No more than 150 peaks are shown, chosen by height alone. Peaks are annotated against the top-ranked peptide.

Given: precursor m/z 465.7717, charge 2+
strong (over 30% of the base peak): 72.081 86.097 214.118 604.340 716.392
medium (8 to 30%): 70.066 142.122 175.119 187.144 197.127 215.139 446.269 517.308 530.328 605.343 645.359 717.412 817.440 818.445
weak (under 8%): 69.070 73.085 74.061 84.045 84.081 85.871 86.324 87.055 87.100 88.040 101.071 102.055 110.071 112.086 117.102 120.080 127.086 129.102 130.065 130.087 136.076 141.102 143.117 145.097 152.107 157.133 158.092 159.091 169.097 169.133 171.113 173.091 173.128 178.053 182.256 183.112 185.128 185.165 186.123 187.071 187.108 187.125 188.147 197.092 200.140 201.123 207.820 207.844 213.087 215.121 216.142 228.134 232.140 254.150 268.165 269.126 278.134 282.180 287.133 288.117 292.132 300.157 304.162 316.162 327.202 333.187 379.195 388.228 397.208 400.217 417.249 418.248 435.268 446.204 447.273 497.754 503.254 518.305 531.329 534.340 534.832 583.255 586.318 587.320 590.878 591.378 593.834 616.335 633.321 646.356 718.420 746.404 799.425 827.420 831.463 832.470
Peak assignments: y(1) at 175.119, y(2) at 232.140, y(3) at 333.187, y(4) at 446.269, y(5) at 517.308, y(6) at 604.340, y(8) at 831.463, b(2) at 214.118, b(3) at 327.202, y(1)-NH3 at 158.092, y(3)-NH3 at 316.162, b(2)-NH3 at 197.092, b(4)-NH3 at 397.208, a(2) at 186.123, internal AL-CO at 157.133, internal IS-CO at 173.128, internal IS-H2O at 183.112, internal AL at 185.128, internal NI-CO at 200.140, internal IS at 201.123, internal NI at 228.134, V immonium at 72.081, T immonium at 74.061, L/I immonium at 86.097, N immonium at 87.055, R-NH3 immonium at 112.086, V immonium 13C at 73.085, L/I immonium 13C at 87.100, a(2) 13C at 187.125, b(2) 13C at 215.121, y(4) 13C at 447.273, y(6) 13C at 605.343, y(8) 13C at 832.470
Suggested sequence: VNISALTGR
Assignment confidence: 0.99
PTMs: none | Molecular formula: C39H71N13O13 | Precursor error: -0.6 ppm | Bonds covered: 8 of 8 | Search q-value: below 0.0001 | Species: Amycolatopsis mediterranei | Neutral mass: 929.529 Da | Order not fixed by the main ion series: none
Probable second peptide in the scan: ITADLLER (2+), giving b(2) at 215.139, y(2) at 304.162, y(4) at 530.328, y(5) at 645.359, y(6) at 716.392, y(7) at 817.440

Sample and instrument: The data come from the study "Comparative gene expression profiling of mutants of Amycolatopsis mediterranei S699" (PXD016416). Organism of origin: Amycolatopsis mediterranei S699. Proteome profiling compares wild type Amycolatopsis mediterranei S699 with the mutant DCO#34, which produces 24-desmethylrifamycin B, at 42 h and 96 h of growth to study how rifamycin and its analog are made. A strain that does not produce the analog serves as negative control. The sample: material: cells. The proteins had been digested by trypsin. The data come from Q Exactive.